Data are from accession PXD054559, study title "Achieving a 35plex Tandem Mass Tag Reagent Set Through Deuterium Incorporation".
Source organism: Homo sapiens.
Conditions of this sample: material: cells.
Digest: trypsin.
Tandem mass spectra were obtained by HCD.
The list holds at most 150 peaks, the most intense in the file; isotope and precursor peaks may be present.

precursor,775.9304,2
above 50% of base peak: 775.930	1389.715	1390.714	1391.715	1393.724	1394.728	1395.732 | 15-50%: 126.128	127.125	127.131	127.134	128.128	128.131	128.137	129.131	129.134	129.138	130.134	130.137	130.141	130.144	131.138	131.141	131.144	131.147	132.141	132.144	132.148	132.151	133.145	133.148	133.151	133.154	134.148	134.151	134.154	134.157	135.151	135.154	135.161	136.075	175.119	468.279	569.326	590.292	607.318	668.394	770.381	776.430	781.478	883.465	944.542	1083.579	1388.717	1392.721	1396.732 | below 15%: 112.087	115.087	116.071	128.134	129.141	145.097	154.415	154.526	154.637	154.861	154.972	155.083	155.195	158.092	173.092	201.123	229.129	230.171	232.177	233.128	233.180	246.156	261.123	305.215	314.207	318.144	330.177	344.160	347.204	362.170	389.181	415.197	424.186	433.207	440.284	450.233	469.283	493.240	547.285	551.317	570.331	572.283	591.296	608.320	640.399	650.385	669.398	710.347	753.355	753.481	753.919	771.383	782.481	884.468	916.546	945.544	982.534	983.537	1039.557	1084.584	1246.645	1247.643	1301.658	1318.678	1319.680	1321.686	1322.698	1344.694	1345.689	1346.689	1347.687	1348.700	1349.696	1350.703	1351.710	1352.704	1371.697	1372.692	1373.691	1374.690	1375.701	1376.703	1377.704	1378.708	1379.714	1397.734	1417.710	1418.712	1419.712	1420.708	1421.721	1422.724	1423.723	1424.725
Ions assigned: 175.119 -> y1, 246.156 -> y2, 347.204 -> y3, 607.318 -> y5, 770.381 -> y6, 883.465 -> y7, 982.534 -> y8, 1083.579 -> y9, 468.279 -> b1, 569.326 -> b2, 668.394 -> b3, 781.478 -> b4, 944.542 -> b5, 158.092 -> y1-NH3, 229.129 -> y2-NH3, 330.177 -> y3-NH3, 493.240 -> y4-NH3, 590.292 -> y5-NH3, 753.355 -> y6-NH3, 551.317 -> b2-H2O, 650.385 -> b3-H2O, 440.284 -> a1, 640.399 -> a3, 753.481 -> a4, 916.546 -> a5, 775.930 -> parent^2+, 314.207 -> internal TVI, 344.160 -> internal PYT-H2O, 362.170 -> internal PYT, 424.186 -> internal YPY, 433.207 -> internal PYTA, 112.087 -> imm R-NH3, 136.075 -> imm Y, 305.215 -> whole tag, 126.128 -> reporter ion, 127.125 -> reporter ion, 127.131 -> reporter ion, 127.134 -> reporter ion, 128.128 -> reporter ion, 128.131 -> reporter ion, 128.134 -> reporter ion, 128.137 -> reporter ion, 129.131 -> reporter ion, 129.134 -> reporter ion, 129.138 -> reporter ion, 129.141 -> reporter ion, 130.134 -> reporter ion, 130.137 -> reporter ion, 130.141 -> reporter ion, 130.144 -> reporter ion, 131.138 -> reporter ion, 131.141 -> reporter ion, 131.144 -> reporter ion, 131.147 -> reporter ion, 132.141 -> reporter ion, 132.144 -> reporter ion, 132.148 -> reporter ion, 132.151 -> reporter ion, 133.145 -> reporter ion, 133.148 -> reporter ion, 133.151 -> reporter ion, 133.154 -> reporter ion, 134.148 -> reporter ion, 134.151 -> reporter ion, 134.154 -> reporter ion, 134.157 -> reporter ion, 135.151 -> reporter ion, 135.154 -> reporter ion, 135.161 -> reporter ion, 469.283 -> b1 iso1, 570.331 -> b2 iso1, 591.296 -> y5-NH3 iso1, 608.320 -> y5 iso1, 669.398 -> b3 iso1, 771.383 -> y6 iso1, 776.430 -> parent^2+ iso1, 782.481 -> b4 iso1, 884.468 -> y7 iso1, 945.544 -> b5 iso1, 983.537 -> y8 iso1, 1084.584 -> y9 iso1
Rank 1: (tmtpro)-YTVIYPYTAR 99%
Mods: a TMTpro tag on the N-terminus | Molecular formula: C68[13C]7H112N14[15N]2O19 | Theoretical neutral mass: 1549.8465 Da | Mass error: -0.2 ppm | Cleavages seen: 8 of 9 | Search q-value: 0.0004 | Taxon: Homo sapiens | Measured neutral mass: 1549.846 Da